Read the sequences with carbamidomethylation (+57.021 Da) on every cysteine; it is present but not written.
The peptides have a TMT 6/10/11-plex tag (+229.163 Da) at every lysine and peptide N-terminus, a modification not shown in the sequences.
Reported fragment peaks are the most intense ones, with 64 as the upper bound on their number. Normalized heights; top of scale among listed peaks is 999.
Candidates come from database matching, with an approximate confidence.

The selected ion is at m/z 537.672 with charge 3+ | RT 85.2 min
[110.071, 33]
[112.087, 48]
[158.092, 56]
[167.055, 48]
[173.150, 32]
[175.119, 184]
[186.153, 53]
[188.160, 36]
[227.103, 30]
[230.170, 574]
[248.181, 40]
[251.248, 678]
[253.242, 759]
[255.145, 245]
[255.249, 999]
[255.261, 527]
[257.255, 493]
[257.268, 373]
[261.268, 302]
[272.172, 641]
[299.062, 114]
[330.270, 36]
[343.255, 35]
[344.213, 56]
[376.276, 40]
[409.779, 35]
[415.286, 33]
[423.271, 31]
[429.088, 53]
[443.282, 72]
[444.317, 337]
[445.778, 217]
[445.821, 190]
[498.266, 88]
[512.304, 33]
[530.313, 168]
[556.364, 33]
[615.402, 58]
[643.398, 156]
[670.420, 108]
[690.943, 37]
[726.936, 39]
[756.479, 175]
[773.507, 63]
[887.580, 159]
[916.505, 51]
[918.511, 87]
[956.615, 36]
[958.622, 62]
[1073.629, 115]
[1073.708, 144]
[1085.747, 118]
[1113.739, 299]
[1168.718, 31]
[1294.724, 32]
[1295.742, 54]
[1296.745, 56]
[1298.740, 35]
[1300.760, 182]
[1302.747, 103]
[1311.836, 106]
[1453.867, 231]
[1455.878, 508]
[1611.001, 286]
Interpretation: GGVSLLKPEPR
Confidence: 99%
Mods: only the fixed ones | Cleavages seen: 8 of 10 | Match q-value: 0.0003 | Organism: Cyprinodon variegatus | Residues the ladder does not order: G1-G2, P8-E9
Explained peaks: y2 272.172, intact tag 230.170, b7 1113.739, prec 1611.001, y2-NH3 255.145, y1 175.119, b6 756.479, b4 530.313, b5 643.398, a7 1085.747, b9++ 670.420, y4 498.266, b3 443.282, a5 615.402, b2 344.213, y1-NH3 158.092, imm(R-NH3) 112.087, b4-H2O 512.304, a3 415.286, y9+++ 423.271, y8 1168.718

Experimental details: Taxon: Cyprinodon variegatus. Sample details: run type: fraction series; material: liver; sex: male; TMT mix: 5 ethinyl estradiol 100 ng/L pools and 5 solvent control (DMSO) pools; time: 7 days exposure. Peptides were produced with trypsin as the protease. Acquired on LTQ Orbitrap Elite.